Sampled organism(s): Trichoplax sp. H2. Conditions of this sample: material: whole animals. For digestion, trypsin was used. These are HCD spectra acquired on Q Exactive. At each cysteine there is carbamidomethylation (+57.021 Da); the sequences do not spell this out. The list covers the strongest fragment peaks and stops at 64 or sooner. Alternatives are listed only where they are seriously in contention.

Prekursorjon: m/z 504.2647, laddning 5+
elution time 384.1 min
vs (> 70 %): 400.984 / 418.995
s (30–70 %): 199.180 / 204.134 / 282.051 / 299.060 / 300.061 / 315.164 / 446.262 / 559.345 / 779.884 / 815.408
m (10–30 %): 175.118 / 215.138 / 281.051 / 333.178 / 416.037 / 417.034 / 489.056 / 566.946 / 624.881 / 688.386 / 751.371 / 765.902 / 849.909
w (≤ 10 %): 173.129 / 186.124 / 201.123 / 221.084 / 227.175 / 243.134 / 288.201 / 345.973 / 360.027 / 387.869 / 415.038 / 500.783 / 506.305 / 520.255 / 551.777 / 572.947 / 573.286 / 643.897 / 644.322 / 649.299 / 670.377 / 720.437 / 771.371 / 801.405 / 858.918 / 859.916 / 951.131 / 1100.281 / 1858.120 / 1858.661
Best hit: FRTEDKVSHVSTGGGASLELLEGK
ID confidence: probable
Modified residues: none
Error: +0.0 ppm
Share of listed intensity explained: 36%
Backbone bonds with an ion: 10 of 23
Neutral mass: 2516.287 Da
Peak annotations: 186.124 is y2-H2O, 204.134 is y2, 315.164 is y3-H2O, 333.178 is y3, 446.262 is y4, 520.255 is b15^3, 559.345 is y5, 572.947 is b17^3, 573.286 is b17^3 13C, 649.299 is b5, 670.377 is y6-H2O, 688.386 is y6, 751.371 is b14^2, 771.371 is b15-NH3^2, 779.884 is b15^2, 815.408 is b16^2, 849.909 is b17-H2O^2, 858.918 is b17^2